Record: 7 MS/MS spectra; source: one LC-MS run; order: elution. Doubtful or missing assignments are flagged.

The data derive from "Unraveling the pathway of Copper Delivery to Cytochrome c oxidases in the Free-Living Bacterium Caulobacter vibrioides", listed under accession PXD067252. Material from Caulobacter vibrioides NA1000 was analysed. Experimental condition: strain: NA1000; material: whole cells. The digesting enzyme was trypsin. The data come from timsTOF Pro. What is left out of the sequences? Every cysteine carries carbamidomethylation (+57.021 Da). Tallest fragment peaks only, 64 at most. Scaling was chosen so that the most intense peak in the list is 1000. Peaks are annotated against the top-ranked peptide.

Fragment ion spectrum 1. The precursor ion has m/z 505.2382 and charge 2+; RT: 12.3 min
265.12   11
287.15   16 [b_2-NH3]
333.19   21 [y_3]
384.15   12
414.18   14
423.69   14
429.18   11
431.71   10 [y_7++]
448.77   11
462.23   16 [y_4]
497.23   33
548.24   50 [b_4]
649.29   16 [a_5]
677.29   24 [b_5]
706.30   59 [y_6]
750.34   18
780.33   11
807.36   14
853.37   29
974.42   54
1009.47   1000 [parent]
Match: FREDETGR
Confidence in the match: highly likely, 85%
Backbone bonds with an ion: 4 of 7
Residues whose order the peaks leave open: E3-D4, T6-R8

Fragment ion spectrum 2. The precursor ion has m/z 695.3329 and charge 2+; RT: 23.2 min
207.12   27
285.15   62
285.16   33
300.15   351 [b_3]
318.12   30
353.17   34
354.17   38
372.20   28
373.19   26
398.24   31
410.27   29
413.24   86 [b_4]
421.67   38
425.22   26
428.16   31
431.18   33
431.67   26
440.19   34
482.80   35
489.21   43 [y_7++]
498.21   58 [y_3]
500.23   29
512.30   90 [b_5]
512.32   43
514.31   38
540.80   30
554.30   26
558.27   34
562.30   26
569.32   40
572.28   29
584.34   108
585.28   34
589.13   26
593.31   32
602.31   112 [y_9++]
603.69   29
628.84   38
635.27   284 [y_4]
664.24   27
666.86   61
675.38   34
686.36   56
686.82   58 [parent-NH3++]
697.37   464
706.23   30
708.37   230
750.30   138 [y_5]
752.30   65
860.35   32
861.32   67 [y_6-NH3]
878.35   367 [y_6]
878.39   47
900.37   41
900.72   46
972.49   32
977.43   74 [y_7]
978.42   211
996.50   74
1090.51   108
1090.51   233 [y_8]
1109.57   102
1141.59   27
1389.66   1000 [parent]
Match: GEILVQN[Deamidated]HCYR
Confidence in the match: almost certain, 99%
Backbone bonds with an ion: 7 of 10
Residues whose order the peaks leave open: G1-E2, C9-R11

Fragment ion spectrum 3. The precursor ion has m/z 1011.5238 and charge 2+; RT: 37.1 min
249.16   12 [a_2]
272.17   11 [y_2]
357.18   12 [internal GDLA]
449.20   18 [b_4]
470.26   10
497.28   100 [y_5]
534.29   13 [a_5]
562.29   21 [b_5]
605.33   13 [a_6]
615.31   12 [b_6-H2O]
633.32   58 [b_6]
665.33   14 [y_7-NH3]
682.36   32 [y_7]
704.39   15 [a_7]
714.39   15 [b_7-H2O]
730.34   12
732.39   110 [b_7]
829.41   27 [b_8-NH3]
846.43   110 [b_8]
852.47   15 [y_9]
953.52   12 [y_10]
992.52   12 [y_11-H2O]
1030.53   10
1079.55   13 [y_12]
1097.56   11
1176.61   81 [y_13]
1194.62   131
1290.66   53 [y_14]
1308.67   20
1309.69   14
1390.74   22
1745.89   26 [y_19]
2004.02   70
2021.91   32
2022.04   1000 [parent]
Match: YLGDLAVNPS[Dehydrated]GTGLGQPGAPR
Confidence in the match: about even, 45%
Alternatives: YLGDLAVNPSGT[Dehydrated]GLGQPGAPR, less likely, 30%
Too few site-determining ions to place the modification firmly.

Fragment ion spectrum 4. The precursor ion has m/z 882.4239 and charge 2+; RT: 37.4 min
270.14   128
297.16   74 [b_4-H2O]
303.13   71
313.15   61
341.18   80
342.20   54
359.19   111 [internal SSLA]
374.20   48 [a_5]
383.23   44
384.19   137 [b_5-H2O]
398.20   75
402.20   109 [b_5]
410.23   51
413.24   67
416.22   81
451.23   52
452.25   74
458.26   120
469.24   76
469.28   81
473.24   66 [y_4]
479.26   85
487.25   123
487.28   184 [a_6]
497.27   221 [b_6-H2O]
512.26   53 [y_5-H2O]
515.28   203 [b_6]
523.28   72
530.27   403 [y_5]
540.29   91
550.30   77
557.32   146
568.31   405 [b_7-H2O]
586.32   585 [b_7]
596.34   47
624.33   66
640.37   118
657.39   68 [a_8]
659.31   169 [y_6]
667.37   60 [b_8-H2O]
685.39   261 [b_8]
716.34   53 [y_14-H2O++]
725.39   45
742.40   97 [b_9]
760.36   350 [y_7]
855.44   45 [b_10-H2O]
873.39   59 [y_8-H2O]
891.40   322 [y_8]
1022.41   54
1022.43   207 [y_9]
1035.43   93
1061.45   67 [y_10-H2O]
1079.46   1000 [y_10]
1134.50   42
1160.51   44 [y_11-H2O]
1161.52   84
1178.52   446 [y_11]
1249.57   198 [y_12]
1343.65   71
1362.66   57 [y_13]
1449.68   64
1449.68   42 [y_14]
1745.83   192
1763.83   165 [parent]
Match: AGVSSLAVGMMTEGT[Dehydrated]TNR
Confidence in the match: about even, 45%
Alternatives: AGVSSLAVGMMTEGTT[Dehydrated]NR, about even, 45%
Too few site-determining ions to place the modification firmly.

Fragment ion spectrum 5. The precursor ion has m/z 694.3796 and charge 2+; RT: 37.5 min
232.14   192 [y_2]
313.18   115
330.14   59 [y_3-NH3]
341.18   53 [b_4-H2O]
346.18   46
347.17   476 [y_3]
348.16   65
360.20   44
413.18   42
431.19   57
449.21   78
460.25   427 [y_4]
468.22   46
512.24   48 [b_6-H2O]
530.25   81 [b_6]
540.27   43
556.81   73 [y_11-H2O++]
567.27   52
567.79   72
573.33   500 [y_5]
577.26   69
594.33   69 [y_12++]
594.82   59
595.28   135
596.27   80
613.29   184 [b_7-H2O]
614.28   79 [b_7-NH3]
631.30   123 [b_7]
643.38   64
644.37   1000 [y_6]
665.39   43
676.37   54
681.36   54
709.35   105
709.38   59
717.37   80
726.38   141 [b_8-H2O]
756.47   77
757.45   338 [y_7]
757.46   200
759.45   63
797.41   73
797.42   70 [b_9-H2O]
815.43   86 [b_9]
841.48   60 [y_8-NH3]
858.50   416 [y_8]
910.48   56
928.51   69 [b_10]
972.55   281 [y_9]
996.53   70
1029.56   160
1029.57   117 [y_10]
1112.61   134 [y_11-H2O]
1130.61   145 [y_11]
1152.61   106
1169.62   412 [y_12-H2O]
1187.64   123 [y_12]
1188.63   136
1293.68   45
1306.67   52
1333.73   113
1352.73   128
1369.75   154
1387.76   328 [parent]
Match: SLGTGNTLALLN[Deamidated]GR
Confidence in the match: almost certain, 98%
Backbone bonds with an ion: 11 of 13
Residues whose order the peaks leave open: S1-L2, G13-R14

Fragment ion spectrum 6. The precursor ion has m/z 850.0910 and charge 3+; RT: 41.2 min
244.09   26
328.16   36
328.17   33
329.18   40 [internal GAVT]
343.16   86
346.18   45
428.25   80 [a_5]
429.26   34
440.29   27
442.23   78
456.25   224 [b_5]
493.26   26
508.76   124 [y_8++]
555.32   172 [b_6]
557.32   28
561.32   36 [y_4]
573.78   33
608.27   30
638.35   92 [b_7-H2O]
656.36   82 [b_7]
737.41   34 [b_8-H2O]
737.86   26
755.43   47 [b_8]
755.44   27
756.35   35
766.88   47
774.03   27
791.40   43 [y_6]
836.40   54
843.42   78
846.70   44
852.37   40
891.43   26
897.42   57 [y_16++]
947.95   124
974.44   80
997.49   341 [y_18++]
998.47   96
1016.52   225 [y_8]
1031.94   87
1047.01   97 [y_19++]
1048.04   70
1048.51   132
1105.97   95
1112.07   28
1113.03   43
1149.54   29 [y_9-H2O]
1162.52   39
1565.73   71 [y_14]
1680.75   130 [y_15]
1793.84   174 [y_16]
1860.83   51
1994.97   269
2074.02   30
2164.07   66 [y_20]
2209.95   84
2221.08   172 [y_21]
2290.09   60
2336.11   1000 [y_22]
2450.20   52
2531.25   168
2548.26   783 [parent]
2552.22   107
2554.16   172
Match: VLDGAVTVLDGNAGVEPQTETVWR, carrying a sodium ion in place of a proton (+21.982 Da) at an undetermined site
Confidence in the match: highly likely, 90%

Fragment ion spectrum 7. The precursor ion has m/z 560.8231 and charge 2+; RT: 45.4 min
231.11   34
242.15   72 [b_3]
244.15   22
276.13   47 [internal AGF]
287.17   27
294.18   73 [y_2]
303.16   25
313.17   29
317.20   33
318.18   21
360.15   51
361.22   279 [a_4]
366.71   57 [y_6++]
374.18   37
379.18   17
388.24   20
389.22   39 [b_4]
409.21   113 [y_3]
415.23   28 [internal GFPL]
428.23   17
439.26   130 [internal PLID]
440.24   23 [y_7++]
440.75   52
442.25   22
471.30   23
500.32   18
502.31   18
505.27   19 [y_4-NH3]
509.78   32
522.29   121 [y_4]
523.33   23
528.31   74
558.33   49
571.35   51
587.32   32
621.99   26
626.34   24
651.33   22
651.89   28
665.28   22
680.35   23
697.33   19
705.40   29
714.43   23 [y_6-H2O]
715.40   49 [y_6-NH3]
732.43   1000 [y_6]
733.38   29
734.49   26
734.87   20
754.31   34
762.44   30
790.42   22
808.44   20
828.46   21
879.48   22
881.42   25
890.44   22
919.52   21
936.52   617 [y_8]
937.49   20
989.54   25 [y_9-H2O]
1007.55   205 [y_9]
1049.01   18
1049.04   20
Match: LAGFPLIDFK
Confidence in the match: almost certain, 99%
Backbone bonds with an ion: 7 of 9
Residues whose order the peaks leave open: P5-L6, F9-K10